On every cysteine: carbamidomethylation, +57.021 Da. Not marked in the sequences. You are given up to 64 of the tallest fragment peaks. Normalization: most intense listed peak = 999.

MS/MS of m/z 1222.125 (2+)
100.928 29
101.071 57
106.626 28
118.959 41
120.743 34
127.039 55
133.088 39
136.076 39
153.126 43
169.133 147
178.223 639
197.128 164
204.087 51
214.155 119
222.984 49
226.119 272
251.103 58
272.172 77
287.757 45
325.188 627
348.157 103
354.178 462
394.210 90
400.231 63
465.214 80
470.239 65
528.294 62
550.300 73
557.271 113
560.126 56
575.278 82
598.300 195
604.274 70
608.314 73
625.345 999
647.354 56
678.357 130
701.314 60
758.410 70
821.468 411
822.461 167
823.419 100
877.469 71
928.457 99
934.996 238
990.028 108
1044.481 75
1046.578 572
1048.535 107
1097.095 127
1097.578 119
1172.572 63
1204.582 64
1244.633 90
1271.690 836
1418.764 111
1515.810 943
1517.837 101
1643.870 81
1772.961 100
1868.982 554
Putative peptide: SYPVQPQQPFPQPQPVPQQRP (confidence 90%)
Bond coverage: 13 of 20
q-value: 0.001
Observed mass: 2442.235 Da
Fragment matches: y2 = 272.172, y3 = 400.231, y4 = 528.294, y5 = 625.345, y7 = 821.468, y9 = 1046.578, y11 = 1271.690, y12 = 1418.764, y13 = 1515.810, y13++ = 758.410, y14 = 1643.870, y16 = 1868.982, y16++ = 934.996, y19++ = 1097.095, b2 = 251.103, b3 = 348.157, b5 = 575.278, b8 = 928.457, b10 = 1172.572, y5-NH3 = 608.314, b5-H2O = 557.271, PV-CO internal = 169.133, PV internal = 197.128, QP internal = 226.119, PVQ internal = 325.188, QPQ internal = 354.178, QPFP internal = 470.239, PVQPQ internal = 550.300, PQQPF internal = 598.300, PQPQPV internal = 647.354, PVQPQQ internal = 678.357, imm(Q) = 101.071, imm(Y) = 136.076

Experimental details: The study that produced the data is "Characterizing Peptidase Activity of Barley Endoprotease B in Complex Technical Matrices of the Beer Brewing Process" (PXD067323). Species listed for the study: Hordeum vulgare subsp. vulgare and Komagataella phaffii. Keep in mind that nobody digested this sample with a protease before measuring it. Spectra from Orbitrap Fusion Lumos, fragmentation method HCD.